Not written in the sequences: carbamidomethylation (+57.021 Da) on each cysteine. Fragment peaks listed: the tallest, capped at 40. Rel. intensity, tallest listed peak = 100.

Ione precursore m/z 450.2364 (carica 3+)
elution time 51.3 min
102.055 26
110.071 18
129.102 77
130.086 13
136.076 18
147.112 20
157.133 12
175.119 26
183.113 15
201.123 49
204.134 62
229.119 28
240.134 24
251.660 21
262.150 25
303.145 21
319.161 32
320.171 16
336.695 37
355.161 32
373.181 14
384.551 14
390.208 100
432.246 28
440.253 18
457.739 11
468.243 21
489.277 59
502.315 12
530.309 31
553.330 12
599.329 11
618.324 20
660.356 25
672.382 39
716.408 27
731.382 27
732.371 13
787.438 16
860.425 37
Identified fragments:
175.12	y1+
262.15	y2+
390.21	y3+
489.28	y4+
618.32	y5+
732.37	y6+
320.17	b2+
530.31	b4+
731.38	b6+
860.43	b7+
373.18	y3-NH3+
457.74	y8-H2O++
303.15	b2-NH3+
599.33	b5-H2O+
502.32	a4+
102.06	immonium E
136.08	immonium Y
Proposed peptide: YRPISNEVQSR
P(correct): 0.99
PTMs: none
Calculated mass: 1347.6895 Da
Precursor mass error: -1.6 ppm
Cleavages seen: 8 of 10
Species: Drosophila melanogaster
Observed mass: 1347.687 Da

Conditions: Origin (species): Drosophila melanogaster. The sample: material: whole larvae lysate; extract: anti-Myc immunoprecipitation. Protease for the digest: trypsin. Measured on Q Exactive.